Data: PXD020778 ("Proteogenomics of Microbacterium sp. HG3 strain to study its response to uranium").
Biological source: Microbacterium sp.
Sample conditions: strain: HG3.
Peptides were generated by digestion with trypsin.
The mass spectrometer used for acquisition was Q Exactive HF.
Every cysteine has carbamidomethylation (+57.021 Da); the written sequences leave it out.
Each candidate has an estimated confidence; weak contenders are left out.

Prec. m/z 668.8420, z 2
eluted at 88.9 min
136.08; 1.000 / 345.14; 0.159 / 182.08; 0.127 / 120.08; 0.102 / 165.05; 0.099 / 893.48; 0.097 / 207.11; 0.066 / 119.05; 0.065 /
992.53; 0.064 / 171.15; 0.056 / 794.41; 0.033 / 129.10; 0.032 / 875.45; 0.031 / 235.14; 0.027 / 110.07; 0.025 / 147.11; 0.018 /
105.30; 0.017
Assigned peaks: 182.08 y_1 +Y, 345.14 y_2 +Y, 893.48 b_10, 992.53 b_11 +V, 875.45 b_10-H2O, 171.15 a_2, 136.08 imm(Y)
Proposed peptide: VVDGPSGPLAVYY
Estimated probability: 90%
Modifications: none
Formula: C63H93N13O19
Calculated mass: 1335.6711 Da
Backbone bonds with an ion: 3 of 12
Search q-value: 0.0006
Order not fixed by the main ion series: V1-A10